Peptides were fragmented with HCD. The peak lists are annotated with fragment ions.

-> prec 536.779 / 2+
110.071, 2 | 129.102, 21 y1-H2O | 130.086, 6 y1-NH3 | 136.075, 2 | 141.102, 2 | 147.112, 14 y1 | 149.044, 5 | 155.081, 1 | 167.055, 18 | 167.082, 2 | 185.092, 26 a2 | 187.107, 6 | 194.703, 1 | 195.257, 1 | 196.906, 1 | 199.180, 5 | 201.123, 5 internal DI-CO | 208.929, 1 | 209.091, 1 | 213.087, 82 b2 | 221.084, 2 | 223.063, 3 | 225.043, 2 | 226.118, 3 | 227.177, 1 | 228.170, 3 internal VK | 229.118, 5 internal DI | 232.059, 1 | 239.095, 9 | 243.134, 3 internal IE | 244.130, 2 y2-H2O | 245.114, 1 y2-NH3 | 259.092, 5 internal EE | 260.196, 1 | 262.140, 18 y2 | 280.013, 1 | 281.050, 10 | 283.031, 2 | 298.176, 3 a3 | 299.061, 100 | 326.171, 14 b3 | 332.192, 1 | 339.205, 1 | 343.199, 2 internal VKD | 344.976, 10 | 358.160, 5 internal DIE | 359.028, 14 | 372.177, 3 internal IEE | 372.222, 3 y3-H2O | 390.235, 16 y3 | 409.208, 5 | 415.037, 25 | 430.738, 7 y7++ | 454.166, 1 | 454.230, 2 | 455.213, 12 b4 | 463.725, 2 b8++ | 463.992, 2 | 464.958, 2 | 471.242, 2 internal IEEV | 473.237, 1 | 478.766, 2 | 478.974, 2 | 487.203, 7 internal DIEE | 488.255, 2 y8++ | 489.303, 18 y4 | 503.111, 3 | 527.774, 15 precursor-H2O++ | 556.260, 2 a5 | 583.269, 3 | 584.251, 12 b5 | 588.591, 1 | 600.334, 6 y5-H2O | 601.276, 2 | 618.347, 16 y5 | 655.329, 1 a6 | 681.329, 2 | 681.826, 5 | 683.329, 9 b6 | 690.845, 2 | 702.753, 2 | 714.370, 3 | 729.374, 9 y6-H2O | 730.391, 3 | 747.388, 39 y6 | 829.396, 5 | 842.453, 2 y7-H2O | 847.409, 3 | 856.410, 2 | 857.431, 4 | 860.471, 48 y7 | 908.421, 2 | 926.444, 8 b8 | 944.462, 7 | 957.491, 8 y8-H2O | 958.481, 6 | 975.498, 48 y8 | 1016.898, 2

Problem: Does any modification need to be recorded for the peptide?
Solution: The answer is no.

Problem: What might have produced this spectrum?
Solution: PDIEEVKDK, probability 0.99

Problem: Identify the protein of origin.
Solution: Interferon regulatory factor 2 (IRF2, P14316), residues 89 to 97.

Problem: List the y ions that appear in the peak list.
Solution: y1, y2, y3, y4, y5, y6, y7 and y8.

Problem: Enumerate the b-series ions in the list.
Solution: b2, b3, b4, b5, b6 and b8.